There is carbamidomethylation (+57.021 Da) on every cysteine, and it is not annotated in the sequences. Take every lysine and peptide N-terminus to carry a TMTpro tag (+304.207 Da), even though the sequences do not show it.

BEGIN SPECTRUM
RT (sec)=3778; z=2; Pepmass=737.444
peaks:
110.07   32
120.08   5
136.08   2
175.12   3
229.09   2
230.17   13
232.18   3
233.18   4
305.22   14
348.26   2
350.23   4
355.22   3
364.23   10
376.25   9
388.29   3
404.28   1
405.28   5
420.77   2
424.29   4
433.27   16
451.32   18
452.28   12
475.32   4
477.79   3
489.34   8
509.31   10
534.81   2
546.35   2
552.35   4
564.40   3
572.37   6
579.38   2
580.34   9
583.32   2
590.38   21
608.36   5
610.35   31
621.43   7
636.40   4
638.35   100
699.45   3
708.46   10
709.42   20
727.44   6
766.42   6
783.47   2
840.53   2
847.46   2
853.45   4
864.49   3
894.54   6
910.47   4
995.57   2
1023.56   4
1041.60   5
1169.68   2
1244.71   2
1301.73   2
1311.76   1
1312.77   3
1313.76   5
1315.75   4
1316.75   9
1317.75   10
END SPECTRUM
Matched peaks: 451.32 y1, 564.40 y2, 621.43 y3, 708.46 y4, 894.54 y5, 1041.60 y6, 433.27 b1, 580.34 b2, 766.42 b3, 853.45 b4, 910.47 b5, 1023.56 b6, 405.28 a1, 552.35 a2, 995.57 a6, 120.08 Imm-F, 305.22 tag ion
Best candidate: QFWSGLK
Assignment confidence: probable
Next best: none close
Chemical formula: C58[13C]14H110N12[15N]4O16; Explained intensity: 24%; Measured neutral mass: 1472.873 Da; Order not fixed by the main ion series: none

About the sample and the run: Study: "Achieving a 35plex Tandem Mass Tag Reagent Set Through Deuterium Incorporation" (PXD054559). The biological material was derived from Homo sapiens. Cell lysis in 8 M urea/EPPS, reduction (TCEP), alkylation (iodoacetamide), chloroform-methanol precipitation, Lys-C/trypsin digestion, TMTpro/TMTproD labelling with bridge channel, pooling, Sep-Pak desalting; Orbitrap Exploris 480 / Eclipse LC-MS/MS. Experimental condition: material: cells. Proteins were digested with trypsin. Fragmented by HCD.